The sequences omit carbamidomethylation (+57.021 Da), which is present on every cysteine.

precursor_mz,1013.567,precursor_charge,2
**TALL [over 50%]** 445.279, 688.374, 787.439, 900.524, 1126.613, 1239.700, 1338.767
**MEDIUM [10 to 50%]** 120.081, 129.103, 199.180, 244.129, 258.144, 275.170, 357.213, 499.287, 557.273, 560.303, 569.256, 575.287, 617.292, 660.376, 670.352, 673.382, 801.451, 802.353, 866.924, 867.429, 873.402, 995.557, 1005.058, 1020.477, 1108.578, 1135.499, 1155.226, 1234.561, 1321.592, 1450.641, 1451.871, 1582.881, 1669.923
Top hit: KDLSMIVLLPNEIDGLQK [very strong, 98%]
Formula: C90H156N22O28S; Calculated mass: 2025.1180 Da; Matched intensity: 70%; Cleavages seen: 11 of 17; Neutral mass: 2025.119 Da
Annotation: 129.103 [y1-H2O+] | 244.129 [b2+] | 258.144 [y2-NH3+] | 275.170 [y2+] | 357.213 [b3+] | 445.279 [y4+] | 557.273 [b5-H2O+] | 560.303 [y5+] | 569.256 [int PNEID] | 575.287 [b5+] | 660.376 [a6+] | 670.352 [b6-H2O+] | 673.382 [y6+] | 688.374 [b6+] | 787.439 [b7+] | 900.524 [b8+] | 1005.058 [prec-NH3++] | 1126.613 [y10+] | 1239.700 [y11+] | 1338.767 [y12+] | 1582.881 [y14+] | 1669.923 [y15+]

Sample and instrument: Sample from Homo sapiens. The spectra were recorded with HCD fragmentation.